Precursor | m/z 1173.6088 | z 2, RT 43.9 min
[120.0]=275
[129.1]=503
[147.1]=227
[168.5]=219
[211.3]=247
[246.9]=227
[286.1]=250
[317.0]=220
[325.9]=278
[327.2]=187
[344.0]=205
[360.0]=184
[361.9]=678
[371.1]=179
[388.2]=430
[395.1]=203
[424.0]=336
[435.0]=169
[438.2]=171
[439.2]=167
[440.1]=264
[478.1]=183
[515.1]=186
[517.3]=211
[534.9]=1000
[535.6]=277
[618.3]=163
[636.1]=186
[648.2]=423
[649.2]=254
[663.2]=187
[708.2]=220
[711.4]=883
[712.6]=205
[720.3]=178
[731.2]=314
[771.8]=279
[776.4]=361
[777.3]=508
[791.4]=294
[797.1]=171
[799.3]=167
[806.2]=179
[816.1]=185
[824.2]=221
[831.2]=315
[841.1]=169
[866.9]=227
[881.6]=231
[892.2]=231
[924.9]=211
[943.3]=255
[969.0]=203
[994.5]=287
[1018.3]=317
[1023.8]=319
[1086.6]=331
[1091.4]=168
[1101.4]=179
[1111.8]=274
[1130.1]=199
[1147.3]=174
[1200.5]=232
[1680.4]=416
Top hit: (+42.01)-MDMDLEQLKNDFLPLIAGIK
Match confidence: 99%
Chemical formula: C105H172N24O32S2; Precursor mass error: +0.8 ppm; Explained intensity: 35%; Bond coverage: 9 of 19; Protein match: Bonus, isoform C (bon, A0A0B4KGE5); Location: 1-20; Species: Drosophila melanogaster; Stretches of unproven order: M1-L5, Q7-L8, K9-N10, D11-L13, G18-I19
Peak identities:
534.9  b(4) or y(10)-H2O++
711.4  y(7)
777.3  b(6)
129.1  y(1)-H2O
388.2  y(4)
648.2  b(5)
776.4  y(14)-H2O++
1086.6  y(10)
1018.3  b(8)
120.0  imm. F
866.9  b(14)++
147.1  y(1)
317.0  y(3)
712.6  y(7) isotope
841.1  y(15)-H2O++

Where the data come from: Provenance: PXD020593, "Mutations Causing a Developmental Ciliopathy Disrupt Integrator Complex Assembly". The study covers Drosophila melanogaster and Homo sapiens. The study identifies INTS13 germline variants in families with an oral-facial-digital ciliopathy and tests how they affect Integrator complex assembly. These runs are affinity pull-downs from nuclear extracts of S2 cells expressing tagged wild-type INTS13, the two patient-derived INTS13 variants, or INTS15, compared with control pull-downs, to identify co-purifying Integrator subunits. Peptides were generated by digestion with trypsin. Which instrument? Orbitrap Fusion. The fragment scans are low resolution (about ±0.5 m/z).